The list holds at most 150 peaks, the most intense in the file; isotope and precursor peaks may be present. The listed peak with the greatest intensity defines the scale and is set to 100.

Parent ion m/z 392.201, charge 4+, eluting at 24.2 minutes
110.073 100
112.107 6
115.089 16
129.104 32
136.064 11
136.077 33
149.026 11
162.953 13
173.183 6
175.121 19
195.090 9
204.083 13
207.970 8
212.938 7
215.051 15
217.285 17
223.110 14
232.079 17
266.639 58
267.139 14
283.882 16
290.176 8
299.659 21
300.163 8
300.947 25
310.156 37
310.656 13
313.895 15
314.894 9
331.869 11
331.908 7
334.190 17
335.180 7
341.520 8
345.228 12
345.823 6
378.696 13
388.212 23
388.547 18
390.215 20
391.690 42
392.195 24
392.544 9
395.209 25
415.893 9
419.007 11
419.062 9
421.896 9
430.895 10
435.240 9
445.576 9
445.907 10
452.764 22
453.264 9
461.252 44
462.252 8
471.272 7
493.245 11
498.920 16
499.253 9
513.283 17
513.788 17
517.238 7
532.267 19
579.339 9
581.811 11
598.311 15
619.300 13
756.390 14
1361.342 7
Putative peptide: AC(cam)ATHGVLSAHASQR [99%]
Molecular formula: C63H104N24O21S | Intensity explained: 44% | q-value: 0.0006 | Taxon: Brochothrix thermosphacta | Precursor neutral mass: 1564.775 Da | Residues the ladder does not order: G6-V7, S13-Q14
Labelled peaks: 110.073 H immonium, 461.252 y4+, 310.156 int ATH, 395.209 int THGV, 388.212 y11+++, 299.659 y5++, 390.215 y3+, 175.121 y1+, 388.547 y11+++ isotope, 513.283 y10++, 232.079 b2+, 513.788 y10++ isotope, 498.920 y14+++, 598.311 y5+, 756.390 y7+, 378.696 y7++, 204.083 a2+, 581.811 y11++, 445.907 y13+++ isotope, 499.253 y14+++ isotope, 421.896 y12+++, 435.240 y8++, 445.576 y13+++, 462.252 y4+ isotope, 300.163 y5++ isotope, 335.180 y6++

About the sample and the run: Cells lysed in 8 M urea by bead beating, reduced (DTT), alkylated (chloroacetamide), trypsin digested, desalted; nanoLC C18 50 min gradient on Q Exactive HF-X, DDA, HCD, positive mode, label-free quantification. Experimental condition: material: bacterial cells; medium: meat simulation medium; time: exponential growth phase. Proteins were digested with trypsin. Mass spectrometer: Q Exactive HF-X. Fragmentation method: HCD.